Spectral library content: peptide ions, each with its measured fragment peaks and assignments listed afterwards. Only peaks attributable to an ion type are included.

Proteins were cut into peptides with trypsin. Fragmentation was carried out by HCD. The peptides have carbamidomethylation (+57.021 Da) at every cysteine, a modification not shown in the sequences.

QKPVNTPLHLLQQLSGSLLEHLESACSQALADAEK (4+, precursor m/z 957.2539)
1190.614: 1.00 (y33^3)
239.150: 0.94 (b2-H2O)
953.247: 0.93 (precursor-NH3^4 iso1)
240.134: 0.66 (b2-NH3)
952.997: 0.58 (precursor-NH3^4)
1108.528: 0.46 (y21^2)
1379.610: 0.40 (y13)
1250.570: 0.31 (y12)
1165.070: 0.24 (y22^2)
1065.013: 0.23 (y20^2)
1092.498: 0.21 (y10)
1349.671: 0.20 (y25^2)
533.257: 0.19 (y5)
815.381: 0.19 (y15^2)
1492.694: 0.19 (y14)
347.193: 0.18 (y3)
740.921: 0.17 (b13-NH3^2)
1284.617: 0.17 (y24-NH3^2)
932.468: 0.17 (y9)
1229.100: 0.16 (y23^2)
1293.127: 0.16 (y24^2)
676.891: 0.15 (b12-NH3^2)
1163.537: 0.15 (y11)
952.749: 0.14 (precursor-H2O^4)
201.123: 0.14 (int. LS)
173.128: 0.14 (int. LS-CO)
646.341: 0.14 (y6)
462.220: 0.13 (y4)
717.378: 0.12 (y7)
499.777: 0.12 (b9-NH3^2)
556.321: 0.12 (b10-NH3^2)
797.463: 0.11 (b14-NH3^2)
1629.753: 0.11 (y15)
1220.588: 0.11 (y23-NH3^2)
1579.807: 0.09 (y29^2)
998.546: 0.09 (b9-NH3)
1090.612: 0.09 (b20-NH3^2)
1125.239: 0.09 (y31^3)
Confidence: very strong, 99%